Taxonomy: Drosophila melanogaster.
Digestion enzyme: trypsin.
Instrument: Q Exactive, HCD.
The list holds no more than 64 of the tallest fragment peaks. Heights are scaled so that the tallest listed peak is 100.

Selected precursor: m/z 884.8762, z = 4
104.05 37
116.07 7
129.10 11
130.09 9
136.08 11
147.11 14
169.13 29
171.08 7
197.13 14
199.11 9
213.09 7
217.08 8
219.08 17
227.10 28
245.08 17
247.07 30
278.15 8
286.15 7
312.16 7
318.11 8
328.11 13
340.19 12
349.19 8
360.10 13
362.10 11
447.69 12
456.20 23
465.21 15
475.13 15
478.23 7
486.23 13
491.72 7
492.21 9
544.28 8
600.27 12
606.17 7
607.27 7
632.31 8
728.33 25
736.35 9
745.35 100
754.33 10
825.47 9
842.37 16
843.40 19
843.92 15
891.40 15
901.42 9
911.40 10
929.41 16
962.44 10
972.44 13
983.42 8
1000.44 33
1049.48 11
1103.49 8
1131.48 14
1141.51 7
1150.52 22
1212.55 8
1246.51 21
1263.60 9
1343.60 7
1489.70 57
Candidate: ERAENQNSAMDMDEDDPVPEITSAHFEEAMK
Confidence: 99%
Mods: none; Chemical formula: C144H222N40O58S3; Error: -1.6 ppm; Explained intensity: 86%
Interpreted peaks:
ion	m/z
imm. M	104.05
y1-H2O	129.10
y1-NH3	130.09
y1	147.11
int. PV-CO	169.13
int. PV	197.13
int. PE-CO	199.11
int. DP	213.09
int. DE-CO	217.08
int. MD-CO	219.08
int. PE	227.10
int. DE	245.08
int. MD	247.07
y2	278.15
b2	286.15
int. DPV	312.16
int. AMD	318.11
int. DDP	328.11
int. PEI	340.19
y3	349.19
int. DED	360.10
int. DMD	362.10
b8-H2O²⁺	456.20
b8²⁺	465.21
int. DEDD	475.13
y4	478.23
b4	486.23
b9-H2O²⁺	491.72
b9-NH3²⁺	492.21
b5	600.27
y5	607.27
y11²⁺	632.31
b6	728.33
y13-H2O²⁺	736.35
y13²⁺	745.35
b7	842.37
y7	891.40
b8-H2O	911.40
b8	929.41
y8	962.44
a9	972.44
b9-NH3	983.42
b9	1000.44
y9	1049.48
a10	1103.49
b10	1131.48
y10	1150.52
b11	1246.51
y11	1263.60
y13	1489.70